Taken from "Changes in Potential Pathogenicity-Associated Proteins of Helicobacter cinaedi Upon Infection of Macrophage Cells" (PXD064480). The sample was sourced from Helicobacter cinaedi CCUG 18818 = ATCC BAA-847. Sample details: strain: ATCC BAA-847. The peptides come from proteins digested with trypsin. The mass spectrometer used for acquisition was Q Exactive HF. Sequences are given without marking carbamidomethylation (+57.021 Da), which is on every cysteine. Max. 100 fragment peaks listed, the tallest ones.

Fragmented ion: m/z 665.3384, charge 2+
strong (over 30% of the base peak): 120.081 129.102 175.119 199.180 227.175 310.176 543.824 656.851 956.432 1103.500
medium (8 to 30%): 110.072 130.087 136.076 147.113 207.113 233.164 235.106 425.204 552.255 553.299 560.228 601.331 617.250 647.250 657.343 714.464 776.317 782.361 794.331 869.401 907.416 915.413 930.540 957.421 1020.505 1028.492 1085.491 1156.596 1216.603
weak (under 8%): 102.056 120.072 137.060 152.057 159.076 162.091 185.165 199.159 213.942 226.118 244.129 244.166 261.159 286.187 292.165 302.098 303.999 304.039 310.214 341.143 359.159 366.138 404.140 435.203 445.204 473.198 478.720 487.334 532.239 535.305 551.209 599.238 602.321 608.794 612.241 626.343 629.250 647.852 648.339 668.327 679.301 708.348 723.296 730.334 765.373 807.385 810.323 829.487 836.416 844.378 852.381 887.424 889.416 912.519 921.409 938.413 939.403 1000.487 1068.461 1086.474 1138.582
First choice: ILFSSNDKDYK
Match confidence: very high
Calculated monoisotopic mass: 1328.6612 Da | Precursor error: +0.8 ppm | Explained intensity: 54% | Bonds covered: 10 of 10 | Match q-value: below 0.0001 | Residues the ladder does not order: none
Peak identities: 120.081 (F immonium); 129.102 (y_1-H2O); 130.087 (y_1-NH3); 136.076 (Y immonium); 147.113 (y_1); 199.180 (a_2); 207.113 (internal-FS-CO); 227.175 (b_2); 233.164 (internal-LF-CO); 235.106 (internal-FS); 244.129 (internal-DK); 261.159 (internal-LF); 292.165 (y_2-H2O); 310.176 (y_2); 359.159 (internal-DKD); 404.140 (internal-SSND); 425.204 (y_3); 435.203 (y_7++); 445.204 (internal-SNDK); 473.198 (internal-NDKD); 478.720 (y_8++); 552.255 (y_9++); 553.299 (y_4); 608.794 (y_10++); 668.327 (y_5); 782.361 (y_6); 852.381 (y_7-NH3); 869.401 (y_7); 938.413 (y_8-H2O); 939.403 (y_8-NH3); 956.432 (y_8); 1020.505 (b_9); 1085.491 (y_9-H2O); 1086.474 (y_9-NH3); 1103.500 (y_9)